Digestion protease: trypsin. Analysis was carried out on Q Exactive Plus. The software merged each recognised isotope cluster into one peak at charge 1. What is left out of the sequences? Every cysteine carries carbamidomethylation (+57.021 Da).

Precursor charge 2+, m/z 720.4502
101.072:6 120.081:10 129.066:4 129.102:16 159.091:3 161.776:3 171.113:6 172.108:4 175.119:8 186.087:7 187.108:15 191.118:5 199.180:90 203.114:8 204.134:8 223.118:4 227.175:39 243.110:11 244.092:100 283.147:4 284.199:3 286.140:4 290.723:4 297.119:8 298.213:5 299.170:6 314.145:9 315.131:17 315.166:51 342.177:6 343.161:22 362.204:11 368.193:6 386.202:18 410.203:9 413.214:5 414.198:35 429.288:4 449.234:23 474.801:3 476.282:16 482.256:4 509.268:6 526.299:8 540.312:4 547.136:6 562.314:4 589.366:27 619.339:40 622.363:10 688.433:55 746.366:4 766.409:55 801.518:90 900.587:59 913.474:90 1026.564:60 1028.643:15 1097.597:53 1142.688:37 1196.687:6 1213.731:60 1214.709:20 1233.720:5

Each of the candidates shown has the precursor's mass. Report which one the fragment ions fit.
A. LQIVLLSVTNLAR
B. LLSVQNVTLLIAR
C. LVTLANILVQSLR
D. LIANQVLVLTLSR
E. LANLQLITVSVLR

Final answer: D, LIANQVLVLTLSR. Per candidate, the matched b and y ions number 1 for A, 3 for B, 1 for C, 12 for D and 5 for E.

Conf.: high
Explained peaks: {"101.07": "imm(Q)", "175.12": "y1", "199.18": "a2", "227.18": "b2", "298.21": "b3", "299.17": "IAN internal", "314.15": "ANQ internal", "342.18": "NQV internal", "413.21": "ANQV internal", "476.28": "y4", "540.31": "b5", "589.37": "y5", "688.43": "y6", "801.52": "y7", "900.59": "y8", "1028.64": "y9", "1142.69": "y10", "1196.69": "y11-NH3", "1213.73": "y11"}